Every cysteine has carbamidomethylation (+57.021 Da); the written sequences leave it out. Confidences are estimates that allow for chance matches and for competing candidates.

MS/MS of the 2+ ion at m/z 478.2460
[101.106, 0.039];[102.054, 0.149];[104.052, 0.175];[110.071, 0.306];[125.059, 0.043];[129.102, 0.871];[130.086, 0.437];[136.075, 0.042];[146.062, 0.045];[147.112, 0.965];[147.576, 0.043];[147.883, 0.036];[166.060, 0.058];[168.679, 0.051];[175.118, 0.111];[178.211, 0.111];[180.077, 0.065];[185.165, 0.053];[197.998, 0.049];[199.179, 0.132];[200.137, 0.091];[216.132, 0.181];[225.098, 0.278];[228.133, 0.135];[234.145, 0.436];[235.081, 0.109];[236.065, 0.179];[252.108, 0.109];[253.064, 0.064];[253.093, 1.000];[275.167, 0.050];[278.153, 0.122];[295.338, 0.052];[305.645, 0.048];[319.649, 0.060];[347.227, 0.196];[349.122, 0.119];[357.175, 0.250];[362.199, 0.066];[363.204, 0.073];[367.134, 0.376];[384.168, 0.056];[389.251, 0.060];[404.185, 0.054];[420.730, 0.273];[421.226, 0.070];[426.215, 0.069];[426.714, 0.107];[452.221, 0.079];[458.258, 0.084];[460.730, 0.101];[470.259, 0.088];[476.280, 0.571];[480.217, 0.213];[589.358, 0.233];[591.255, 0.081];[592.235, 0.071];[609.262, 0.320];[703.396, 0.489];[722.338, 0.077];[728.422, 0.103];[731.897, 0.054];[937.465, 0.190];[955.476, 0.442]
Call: DHNIELSK
Probability correct: 99%
Runners-up: none found
Modifications: none
Monoisotopic mass: 954.4771 Da
Mass error: +0.4 ppm
Share of listed intensity explained: 73%
Bond coverage: 7 of 7
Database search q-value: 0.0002
Observed mass: 954.477 Da
Order taken from the database: none
Fragment assignments:
mz,ion
253.093,b2
147.112,y1
129.102,y1-H2O
703.396,y6
955.476,prec
130.086,y1-NH3
234.145,y2
367.134,b3
609.262,b5
110.071,imm(H)
225.098,a2
420.730,y7 2+
357.175,int(NIE)
589.358,y5
480.217,b4
347.227,y3
216.132,y2-H2O
102.054,imm(E)
228.133,int(NI)
349.122,b3-H2O
252.108,int(HN)
235.081,b2-H2O
200.137,int(NI-CO)
470.259,int(NIEL)
458.258,y4-H2O
591.255,b5-H2O
452.221,a4
722.338,b6
592.235,b5-NH3
101.106,imm(K)

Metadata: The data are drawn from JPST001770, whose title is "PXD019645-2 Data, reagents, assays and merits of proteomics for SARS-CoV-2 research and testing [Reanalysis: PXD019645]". Enzyme used for proteolysis: trypsin. For these measurements the instrument was Orbitrap Fusion Lumos.